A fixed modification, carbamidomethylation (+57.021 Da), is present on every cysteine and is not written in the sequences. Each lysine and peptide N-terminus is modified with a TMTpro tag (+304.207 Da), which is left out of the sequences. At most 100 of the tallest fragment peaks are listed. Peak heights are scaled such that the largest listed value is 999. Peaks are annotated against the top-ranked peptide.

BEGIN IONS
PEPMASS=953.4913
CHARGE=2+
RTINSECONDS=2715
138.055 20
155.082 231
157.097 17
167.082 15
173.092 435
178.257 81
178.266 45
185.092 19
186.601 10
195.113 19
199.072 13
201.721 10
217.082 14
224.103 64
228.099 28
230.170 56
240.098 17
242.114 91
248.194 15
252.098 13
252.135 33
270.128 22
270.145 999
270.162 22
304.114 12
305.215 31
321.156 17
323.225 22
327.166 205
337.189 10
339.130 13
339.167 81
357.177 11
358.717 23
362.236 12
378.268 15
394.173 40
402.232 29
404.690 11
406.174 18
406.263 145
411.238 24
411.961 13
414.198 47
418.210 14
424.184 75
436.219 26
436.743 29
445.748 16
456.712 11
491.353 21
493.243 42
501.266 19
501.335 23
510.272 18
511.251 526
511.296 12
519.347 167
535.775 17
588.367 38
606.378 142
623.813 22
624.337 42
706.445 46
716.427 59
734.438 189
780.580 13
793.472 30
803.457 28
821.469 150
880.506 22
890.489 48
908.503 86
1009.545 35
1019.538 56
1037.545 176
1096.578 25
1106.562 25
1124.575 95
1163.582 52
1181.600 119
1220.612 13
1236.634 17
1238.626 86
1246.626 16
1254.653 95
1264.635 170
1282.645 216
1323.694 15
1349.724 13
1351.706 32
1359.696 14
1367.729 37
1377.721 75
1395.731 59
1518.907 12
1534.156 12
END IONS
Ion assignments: 155.082 (y2-18) | 157.097 (internal PS-28) | 167.082 (internal PS-18) | 173.092 (y2) | 185.092 (internal PS) | 195.113 (internal PP) | 199.072 (internal SE-18) | 217.082 (internal SE) | 224.103 (internal PSG-18) | 242.114 (internal PSG) | 252.135 (y3-18) | 270.145 (y3) | 304.114 (internal SSE) | 305.215 (intact tag) | 327.166 (y4) | 339.167 (internal PSGP) | 378.268 (a1) | 406.263 (b1) | 414.198 (y5) | 436.219 (internal PSGPP) | 491.353 (a2) | 493.243 (y6-18) | 501.335 (b2-18) | 511.251 (y6) | 519.347 (b2) | 588.367 (b3-18) | 606.378 (b3) | 624.337 (y7) | 706.445 (a4) | 716.427 (b4-18) | 734.438 (b4) | 793.472 (a5) | 803.457 (b5-18) | 821.469 (b5) | 880.506 (a6) | 890.489 (b6-18) | 908.503 (b6) | 1009.545 (a7) | 1019.538 (b7-18) | 1037.545 (b7) | 1096.578 (a8) | 1106.562 (b8-18) | 1124.575 (b8) | 1163.582 (b9-18) | 1181.600 (b9) | 1254.653 (a10) | 1264.635 (b10-18) | 1282.645 (b10) | 1367.729 (a11) | 1377.721 (b11-18) | 1395.731 (b11)
Top candidate: TLSQSSESGTLPSGPPG
P(correct): 99%
Other contenders: nothing close
Molecular formula: C74[13C]7H133N19[15N]2O31
Monoisotopic mass: 1904.9652 Da
Intensity explained: 84%
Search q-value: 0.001

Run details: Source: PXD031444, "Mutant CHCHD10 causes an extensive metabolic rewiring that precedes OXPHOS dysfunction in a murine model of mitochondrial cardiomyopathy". Sampled organism(s): Mus musculus. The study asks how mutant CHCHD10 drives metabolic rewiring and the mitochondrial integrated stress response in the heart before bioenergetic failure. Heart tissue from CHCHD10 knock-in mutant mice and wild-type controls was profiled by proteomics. Sample conditions: material: heart. The enzyme used for digestion was trypsin. Spectra from Orbitrap Fusion Lumos, fragmentation method HCD.